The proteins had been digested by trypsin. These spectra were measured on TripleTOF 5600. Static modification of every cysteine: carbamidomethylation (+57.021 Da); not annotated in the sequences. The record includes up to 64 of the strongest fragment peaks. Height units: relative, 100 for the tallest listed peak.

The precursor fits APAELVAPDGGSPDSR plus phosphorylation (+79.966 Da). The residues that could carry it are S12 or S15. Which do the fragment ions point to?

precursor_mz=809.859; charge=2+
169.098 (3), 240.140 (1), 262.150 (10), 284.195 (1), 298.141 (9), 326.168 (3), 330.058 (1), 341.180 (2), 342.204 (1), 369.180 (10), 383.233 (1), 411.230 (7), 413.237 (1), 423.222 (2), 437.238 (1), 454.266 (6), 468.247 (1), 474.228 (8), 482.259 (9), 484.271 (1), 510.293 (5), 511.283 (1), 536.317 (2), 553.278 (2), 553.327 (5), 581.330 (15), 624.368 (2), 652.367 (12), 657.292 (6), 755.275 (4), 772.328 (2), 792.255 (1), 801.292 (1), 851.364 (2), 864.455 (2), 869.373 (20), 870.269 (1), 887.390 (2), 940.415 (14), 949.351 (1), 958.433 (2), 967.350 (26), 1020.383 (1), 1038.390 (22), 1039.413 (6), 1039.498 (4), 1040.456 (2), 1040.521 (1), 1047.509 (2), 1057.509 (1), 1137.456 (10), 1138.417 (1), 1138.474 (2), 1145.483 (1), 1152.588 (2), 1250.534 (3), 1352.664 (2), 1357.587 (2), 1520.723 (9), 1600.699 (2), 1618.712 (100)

Judged by y2 at 262.150, y4 at 474.228 and b14 at 1357.587, the fit is to S12 and not to S15. The modification is assigned to S12: APAELVAPDGGS(+79.97)PDSR.

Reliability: high, 99%
Fragment matches: b2 (169.10); y2 (262.15); internal LVA (284.20); internal PAE (298.14); a4 (341.18); internal ELV (342.20); b4 (369.18); internal AELV (413.24); a5 (454.27); y4 (474.23); b5 (482.26); internal PAELV (510.29); b6 (581.33); a7 (624.37); b7 (652.37); y7-98 (657.29); y7 (755.28); y8-98 (772.33); b9 (864.46); y9-98 (869.37); y10-98 (940.42); y9-18 (949.35); y9 (967.35); y10-18 (1020.38); y10 (1038.39); y11-98 (1039.50); b12-98 (1047.51); y11 (1137.46); b12 (1145.48); y12 (1250.53); y14-98 (1352.66); b14 (1357.59); prec (1618.71)